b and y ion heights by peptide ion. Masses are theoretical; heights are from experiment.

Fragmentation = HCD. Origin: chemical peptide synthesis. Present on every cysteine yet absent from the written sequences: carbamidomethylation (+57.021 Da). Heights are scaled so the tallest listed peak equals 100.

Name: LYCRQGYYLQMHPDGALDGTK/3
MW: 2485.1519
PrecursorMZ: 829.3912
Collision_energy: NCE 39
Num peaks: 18
147.113 100 y1
248.160 27 y2
305.182 97 y3
420.209 51 y4
533.293 22 y5
593.286 18 b4
661.352 51 y7
673.322 17 b10^2
776.378 18 y8
778.366 25 b6
873.431 88 y9
941.430 64 b7
941.922 15 b15^2
1104.493 69 b8
1105.510 40 y19^2
1217.577 34 b9
1345.636 58 b10
1476.676 31 b11

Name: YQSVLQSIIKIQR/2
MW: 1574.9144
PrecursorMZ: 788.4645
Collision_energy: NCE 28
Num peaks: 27
175.119 21 y1
292.129 94 b2
303.178 27 y2
379.161 33 b3
416.262 34 y3
478.230 15 b4
493.311 3 y8^2
544.357 43 y4
549.853 14 y9^2
591.314 13 b5
599.388 19 y10^2
642.904 100 y11^2
657.441 45 y5
706.933 28 y12^2
719.372 9 b6
770.525 24 y6
806.404 7 b7
857.557 88 y7
919.488 4 b8
985.615 100 y8
1032.572 7 b9
1098.699 97 y9
1160.667 2 b10
1197.768 21 y10
1273.751 11 b11
1284.800 90 y11
1401.810 7 b12

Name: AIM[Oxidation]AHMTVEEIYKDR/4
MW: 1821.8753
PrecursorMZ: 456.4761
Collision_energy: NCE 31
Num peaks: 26
175.119 28 y1
185.128 14 b2
290.146 14 y2
291.156 17 y4^2
332.164 3 b3
347.698 11 y5^2
412.219 12 y6^2
418.241 40 y3
474.234 30 y11^3
476.740 9 y7^2
497.914 7 y12^3
526.275 17 y8^2
540.260 3 b5
546.925 37 y13^3
576.798 15 y9^2
581.304 100 y4
584.620 6 y14^3
642.319 21 y10^2
694.388 34 y5
710.848 15 y11^2
746.367 7 y12^2
823.431 20 y6
952.473 22 y7
1051.542 6 y8
1152.589 8 y9
1283.630 2 y10

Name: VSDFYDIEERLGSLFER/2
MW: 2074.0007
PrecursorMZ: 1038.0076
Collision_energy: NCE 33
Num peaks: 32
175.119 27 y1
187.108 1 b2
302.135 12 b3
304.162 3 y2
449.203 4 b4
451.230 4 y3
489.280 12 y8^2
553.801 26 y9^2
564.314 2 y4
612.266 2 b5
618.323 4 y10^2
651.346 2 y5
674.865 92 y11^2
708.367 10 y6
727.293 6 b6
732.378 5 y12^2
813.910 5 y13^2
821.452 10 y7
840.377 2 b7
887.444 100 y14^2
944.957 8 y15^2
969.420 1 b8
977.553 5 y8
988.473 3 y16^2
1106.595 4 y9
1235.638 1 y10
1254.564 3 b10
1367.648 1 b11
1424.669 1 b12
1624.785 1 b14
1771.854 1 b15
1900.896 3 b16

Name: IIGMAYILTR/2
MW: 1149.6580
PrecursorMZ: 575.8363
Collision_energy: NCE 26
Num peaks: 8
175.119 6 y1
227.175 20 b2
284.197 11 b3
665.398 12 y5
736.435 18 y6
867.476 6 y7
924.497 100 y8
1037.581 6 y9

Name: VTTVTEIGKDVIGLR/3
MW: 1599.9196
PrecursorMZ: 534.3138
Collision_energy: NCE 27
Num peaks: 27
175.119 1 y1
201.123 20 b2
229.658 1 y4^2
288.203 1 y2
302.171 1 b3
345.224 4 y3
400.753 1 y7^2
429.264 2 y8^2
458.309 4 y4
485.806 4 y9^2
502.287 1 b5
522.782 1 b10^2
550.327 3 y10^2
557.377 2 y5
572.316 1 b11^2
600.851 27 y11^2
650.385 17 y12^2
672.404 4 y6
700.909 100 y13^2
751.433 45 y14^2
800.499 1 y7
857.520 7 y8
970.604 2 y9
1044.557 1 b10
1099.647 1 y10
1143.626 1 b11
1200.695 2 y11